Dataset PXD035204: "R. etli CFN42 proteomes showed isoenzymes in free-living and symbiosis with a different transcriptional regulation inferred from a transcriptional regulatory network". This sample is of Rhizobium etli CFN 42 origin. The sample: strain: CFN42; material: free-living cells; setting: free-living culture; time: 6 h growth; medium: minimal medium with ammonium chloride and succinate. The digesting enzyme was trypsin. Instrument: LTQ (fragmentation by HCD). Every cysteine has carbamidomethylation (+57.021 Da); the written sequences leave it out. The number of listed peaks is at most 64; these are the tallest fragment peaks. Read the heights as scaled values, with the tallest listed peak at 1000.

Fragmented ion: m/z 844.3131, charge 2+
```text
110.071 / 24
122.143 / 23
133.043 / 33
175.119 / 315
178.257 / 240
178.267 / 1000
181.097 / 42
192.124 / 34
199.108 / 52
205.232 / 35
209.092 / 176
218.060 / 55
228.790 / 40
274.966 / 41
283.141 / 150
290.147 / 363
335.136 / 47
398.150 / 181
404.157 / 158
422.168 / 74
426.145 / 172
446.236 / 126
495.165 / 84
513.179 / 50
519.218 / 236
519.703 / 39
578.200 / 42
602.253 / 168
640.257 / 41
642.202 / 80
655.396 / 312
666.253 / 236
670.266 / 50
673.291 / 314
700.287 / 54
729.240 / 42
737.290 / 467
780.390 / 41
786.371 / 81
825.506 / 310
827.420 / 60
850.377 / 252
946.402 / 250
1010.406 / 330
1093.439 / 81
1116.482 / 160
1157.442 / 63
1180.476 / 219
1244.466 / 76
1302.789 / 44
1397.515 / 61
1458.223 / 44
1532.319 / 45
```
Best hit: EPGCSM(ox)CLAM(ox)NDDR
Estimated confidence: 0.99
Elemental formula: C62H102N20O27S4 | Monoisotopic mass: 1686.6106 Da | Error: +0.6 ppm | Share of listed intensity explained: 51% | Cleavages seen: 9 of 13 | Protein match: 3-isopropylmalate dehydratase large subunit (leuC, Q2K376) | Location: 407-420 | Organism: Rhizobium etli | Measured neutral mass: 1686.612 Da
Matched peaks: [(175.12, "y1"), (290.15, "y2"), (519.22, "y4"), (666.25, "y5"), (737.29, "y6"), (850.38, "y7"), (1010.41, "y8"), (1157.44, "y9"), (1244.47, "y10"), (602.25, "y5-CH4SO"), (673.29, "y6-CH4SO"), (786.37, "y7-CH4SO"), (946.40, "y8-CH4SO"), (1093.44, "y9-CH4SO"), (1180.48, "y10-CH4SO"), (209.09, "b2-H2O"), (426.15, "b4-H2O"), (513.18, "b5-H2O"), (199.11, "a2"), (133.04, "imm C(cam)")]